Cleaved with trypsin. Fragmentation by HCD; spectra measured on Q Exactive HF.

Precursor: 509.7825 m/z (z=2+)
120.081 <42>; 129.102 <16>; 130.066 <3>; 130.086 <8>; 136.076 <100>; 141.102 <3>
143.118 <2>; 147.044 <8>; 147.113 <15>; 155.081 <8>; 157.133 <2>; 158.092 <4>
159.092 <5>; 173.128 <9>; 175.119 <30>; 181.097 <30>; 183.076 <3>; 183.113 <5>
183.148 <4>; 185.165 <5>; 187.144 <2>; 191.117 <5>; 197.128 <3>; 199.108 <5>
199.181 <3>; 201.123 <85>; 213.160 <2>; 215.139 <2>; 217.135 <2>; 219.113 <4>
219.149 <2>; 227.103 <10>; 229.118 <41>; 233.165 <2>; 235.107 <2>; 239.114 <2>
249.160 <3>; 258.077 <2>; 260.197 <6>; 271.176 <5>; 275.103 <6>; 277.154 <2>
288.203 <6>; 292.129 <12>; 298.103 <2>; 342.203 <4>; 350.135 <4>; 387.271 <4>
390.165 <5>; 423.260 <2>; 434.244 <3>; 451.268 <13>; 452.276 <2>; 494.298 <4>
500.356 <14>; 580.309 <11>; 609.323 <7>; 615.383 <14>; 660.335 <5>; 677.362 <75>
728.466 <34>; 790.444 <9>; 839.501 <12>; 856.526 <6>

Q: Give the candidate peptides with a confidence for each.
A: DLLPEYLR - 99%

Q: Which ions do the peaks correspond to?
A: 136.076 imm. Y; 158.092 y1-NH3; 175.119 y1; 199.108 internal-PE-CO; 201.123 a2; 227.103 internal-PE; 229.118 b2; 249.160 internal-YL-CO; 271.176 y2-NH3; 277.154 internal-YL; 288.203 y2; 342.203 b3; 390.165 internal-PEY; 434.244 y3-NH3; 451.268 y3; 580.309 y4; 660.335 y5-NH3; 677.362 y5; 790.444 y6